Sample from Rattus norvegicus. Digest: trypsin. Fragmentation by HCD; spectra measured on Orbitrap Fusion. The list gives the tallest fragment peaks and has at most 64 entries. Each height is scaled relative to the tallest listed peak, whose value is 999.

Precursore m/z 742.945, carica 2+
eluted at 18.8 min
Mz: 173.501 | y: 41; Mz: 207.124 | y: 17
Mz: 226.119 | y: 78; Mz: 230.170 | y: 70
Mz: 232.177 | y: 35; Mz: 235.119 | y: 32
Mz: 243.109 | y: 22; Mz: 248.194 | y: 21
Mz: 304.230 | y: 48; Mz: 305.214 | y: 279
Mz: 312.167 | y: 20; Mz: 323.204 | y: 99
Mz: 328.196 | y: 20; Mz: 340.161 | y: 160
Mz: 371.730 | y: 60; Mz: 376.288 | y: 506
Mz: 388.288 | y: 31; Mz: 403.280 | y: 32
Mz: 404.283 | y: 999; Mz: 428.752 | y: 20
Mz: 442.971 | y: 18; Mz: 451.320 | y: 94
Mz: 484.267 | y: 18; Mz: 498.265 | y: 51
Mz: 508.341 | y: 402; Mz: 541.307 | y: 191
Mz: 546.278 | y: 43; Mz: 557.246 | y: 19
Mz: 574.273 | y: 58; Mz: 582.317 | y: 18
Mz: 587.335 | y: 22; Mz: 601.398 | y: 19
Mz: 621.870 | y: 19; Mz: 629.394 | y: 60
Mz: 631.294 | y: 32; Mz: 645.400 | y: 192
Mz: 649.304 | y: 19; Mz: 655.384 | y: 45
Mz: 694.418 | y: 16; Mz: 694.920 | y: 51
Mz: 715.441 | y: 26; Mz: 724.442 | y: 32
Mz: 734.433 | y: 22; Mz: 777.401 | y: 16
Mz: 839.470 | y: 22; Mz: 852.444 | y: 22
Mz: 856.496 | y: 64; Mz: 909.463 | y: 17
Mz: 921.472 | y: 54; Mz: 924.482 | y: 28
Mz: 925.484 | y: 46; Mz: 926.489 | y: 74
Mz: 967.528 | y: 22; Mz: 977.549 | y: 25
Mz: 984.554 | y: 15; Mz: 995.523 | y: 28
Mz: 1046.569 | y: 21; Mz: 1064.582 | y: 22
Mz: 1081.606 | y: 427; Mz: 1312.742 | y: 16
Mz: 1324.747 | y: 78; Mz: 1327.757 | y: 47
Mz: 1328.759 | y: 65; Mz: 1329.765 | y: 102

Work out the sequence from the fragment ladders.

At charge 2+, a precursor m/z of 742.945 gives a neutral mass of 1483.875 Da.

y ladder as read from the C-terminus, with water plus a proton (19.018) as the base:
y1 451.320: +432.302 = K(+304.21)
y2 508.341: +57.021 = G
y3 645.400: +137.059 = H
y5 856.496: +211.096 = a mass that would fit N + P
y6 984.554: +128.058 = Q
y7 1081.606: +97.052 = P
Remaining mass between the last y ion and MH+: 403.28 = V with the terminal +304.21

b series (read from the N-terminus; start 1.007, a proton):
b1 404.283: +403.276 = V with the terminal +304.21
b3 629.394: +225.111 = a mass that would fit P + Q
b 977.549: +348.155 = a gap, not read here
Last b ion to MH+ minus water: 489.32 = a mass that would fit G + K(+304.21)

From these steps alone: [TMTpro]-VPQ{211.096}HGK[TMTpro].

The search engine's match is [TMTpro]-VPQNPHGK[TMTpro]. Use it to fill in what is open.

211.096 = NP (calculated 211.096)
The whole peptide comes to 1483.876 Da, against 1483.875 measured.

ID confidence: high
Explained peaks: 207.124 [internal-PH-CO] | 226.119 [internal-PQ] | 235.119 [internal-PH] | 243.109 [internal-QN] | 305.214 [cleaved tag] | 340.161 [internal-PQN] | 371.730 [y4++] | 376.288 [a1] | 404.283 [b1] | 428.752 [y5++] | 451.320 [y1] | 484.267 [y6-NH3++] | 508.341 [y2] | 541.307 [y7++] | 574.273 [internal-PQNPH] | 601.398 [a3] | 629.394 [b3] | 631.294 [internal-PQNPHG] | 645.400 [y3] | 724.442 [y4-H2O] | 734.433 [parent-NH3++] | 839.470 [y5-NH3] | 856.496 [y5] | 967.528 [y6-NH3] | 977.549 [b6] | 984.554 [y6] | 1064.582 [y7-NH3] | 1081.606 [y7]